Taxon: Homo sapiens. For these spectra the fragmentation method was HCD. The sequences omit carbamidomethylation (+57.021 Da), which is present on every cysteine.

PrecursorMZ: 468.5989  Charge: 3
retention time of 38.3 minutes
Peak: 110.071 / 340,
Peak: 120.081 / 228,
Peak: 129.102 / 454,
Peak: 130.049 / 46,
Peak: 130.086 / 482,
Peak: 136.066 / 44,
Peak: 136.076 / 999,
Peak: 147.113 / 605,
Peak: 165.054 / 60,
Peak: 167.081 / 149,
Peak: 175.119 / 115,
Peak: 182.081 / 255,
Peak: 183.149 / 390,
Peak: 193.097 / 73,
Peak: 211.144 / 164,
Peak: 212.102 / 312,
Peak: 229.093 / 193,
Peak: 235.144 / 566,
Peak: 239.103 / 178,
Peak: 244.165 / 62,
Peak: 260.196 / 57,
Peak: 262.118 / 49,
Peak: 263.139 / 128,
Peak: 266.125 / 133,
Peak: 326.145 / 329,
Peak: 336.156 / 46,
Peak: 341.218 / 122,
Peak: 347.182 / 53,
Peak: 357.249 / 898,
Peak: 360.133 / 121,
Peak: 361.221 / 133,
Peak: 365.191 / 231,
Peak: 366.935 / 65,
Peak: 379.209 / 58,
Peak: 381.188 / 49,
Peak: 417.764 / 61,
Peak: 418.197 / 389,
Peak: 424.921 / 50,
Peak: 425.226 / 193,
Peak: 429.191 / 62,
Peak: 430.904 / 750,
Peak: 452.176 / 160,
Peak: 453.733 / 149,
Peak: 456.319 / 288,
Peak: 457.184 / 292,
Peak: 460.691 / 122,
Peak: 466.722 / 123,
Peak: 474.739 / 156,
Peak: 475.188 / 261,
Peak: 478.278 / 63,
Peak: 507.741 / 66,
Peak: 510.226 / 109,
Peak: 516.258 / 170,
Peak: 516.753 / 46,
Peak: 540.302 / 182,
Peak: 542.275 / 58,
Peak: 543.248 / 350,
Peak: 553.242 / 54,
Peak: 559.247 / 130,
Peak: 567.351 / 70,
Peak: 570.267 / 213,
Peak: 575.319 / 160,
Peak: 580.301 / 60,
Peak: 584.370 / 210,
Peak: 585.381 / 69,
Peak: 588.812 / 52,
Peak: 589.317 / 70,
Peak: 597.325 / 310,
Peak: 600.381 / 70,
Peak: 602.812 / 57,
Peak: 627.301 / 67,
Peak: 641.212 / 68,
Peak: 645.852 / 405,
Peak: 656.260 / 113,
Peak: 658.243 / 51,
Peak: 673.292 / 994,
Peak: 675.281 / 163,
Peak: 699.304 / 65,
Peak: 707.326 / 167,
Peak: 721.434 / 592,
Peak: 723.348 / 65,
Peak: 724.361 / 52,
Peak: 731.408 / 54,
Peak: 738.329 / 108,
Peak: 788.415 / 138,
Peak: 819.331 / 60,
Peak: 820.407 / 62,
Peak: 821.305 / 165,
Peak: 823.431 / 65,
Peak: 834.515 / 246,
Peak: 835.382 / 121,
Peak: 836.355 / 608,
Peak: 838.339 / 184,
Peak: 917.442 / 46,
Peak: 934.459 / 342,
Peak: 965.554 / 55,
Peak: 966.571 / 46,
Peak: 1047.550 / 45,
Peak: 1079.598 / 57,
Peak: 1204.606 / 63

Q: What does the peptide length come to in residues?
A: Residue count: 12.

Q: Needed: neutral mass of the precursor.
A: Using (m/z − 1.00728) × 3, the mass is 1402.775 Da.

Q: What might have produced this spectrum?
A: LPNNMIHQVPIK
Certainty: 0.99

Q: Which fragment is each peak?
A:
mz,ion
110.071,imm(H)
129.102,y(1)-H2O
130.086,y(1)-NH3
147.113,y(1)
183.149,a(2)
211.144,b(2)
260.196,y(2)
326.145,int PNN
357.249,y(3)
360.133,int NNM
361.221,y(6)(2+)
365.191,int HQV
379.209,int IHQ
417.764,y(7)(2+)
430.904,y(11)(3+)
456.319,y(4)
457.184,int PNNM
474.739,b(8)(2+)
478.278,int IHQV
540.302,y(9)(2+)
542.275,a(5)
553.242,b(5)-NH3
567.351,y(5)-NH3
570.267,b(5)
584.370,y(5)
588.812,y(10)-NH3(2+)
589.317,y(10)-NH3(2+) isotope
597.325,y(10)(2+)
645.852,y(11)(2+)
707.326,int PNNMIH
721.434,y(6)
820.407,b(7)
834.515,y(7)
965.554,y(8)
1047.550,b(9)
1079.598,y(9)